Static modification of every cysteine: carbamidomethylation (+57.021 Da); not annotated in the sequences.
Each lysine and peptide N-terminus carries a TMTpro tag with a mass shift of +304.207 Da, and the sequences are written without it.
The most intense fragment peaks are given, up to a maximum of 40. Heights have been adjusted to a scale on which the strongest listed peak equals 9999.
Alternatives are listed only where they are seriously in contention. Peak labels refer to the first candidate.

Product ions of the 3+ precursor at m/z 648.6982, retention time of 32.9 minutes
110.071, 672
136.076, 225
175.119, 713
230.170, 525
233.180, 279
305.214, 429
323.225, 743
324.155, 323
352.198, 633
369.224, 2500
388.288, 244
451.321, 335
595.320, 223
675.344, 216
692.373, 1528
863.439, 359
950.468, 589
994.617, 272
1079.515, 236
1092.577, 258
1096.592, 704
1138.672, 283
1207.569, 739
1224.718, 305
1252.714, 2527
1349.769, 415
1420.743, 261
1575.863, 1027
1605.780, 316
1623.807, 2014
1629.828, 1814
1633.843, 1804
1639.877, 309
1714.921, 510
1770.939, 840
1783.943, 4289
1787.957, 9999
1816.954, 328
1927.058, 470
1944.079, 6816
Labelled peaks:
m/z 175.12: y1
m/z 305.21: cleaved tag
m/z 324.16: int. PPE
m/z 352.20: y3-NH3
m/z 369.22: y3
m/z 595.32: y5
m/z 675.34: y6-NH3
m/z 692.37: y6
m/z 863.44: y8
m/z 950.47: y9
m/z 994.62: b3
m/z 1079.52: y10
m/z 1138.67: b5
m/z 1207.57: y11
m/z 1224.72: a6
m/z 1252.71: b6
m/z 1349.77: b7
m/z 1575.86: b9
m/z 1944.08: precursor
Proposed peptide: KQESGNPPEPPR - high, 99%
Modifications: only the fixed ones
Calculated mass: 1943.0722 Da
Protein: Serine/threonine-protein kinase Nek3 (Nek3, D3ZCU1)
Position in protein: 291-302
Taxon: Rattus norvegicus
Observed mass: 1943.073 Da

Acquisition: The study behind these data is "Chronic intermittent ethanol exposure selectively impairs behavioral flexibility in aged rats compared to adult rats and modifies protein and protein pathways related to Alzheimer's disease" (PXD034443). This one is from Rattus norvegicus. Sample details: material: hippocampus; time: young adult (8 weeks old at start); tmt mix: ethanol gavage and water gavage rats; fraction: 1. Proteolysis: trypsin. Run on Q Exactive HF.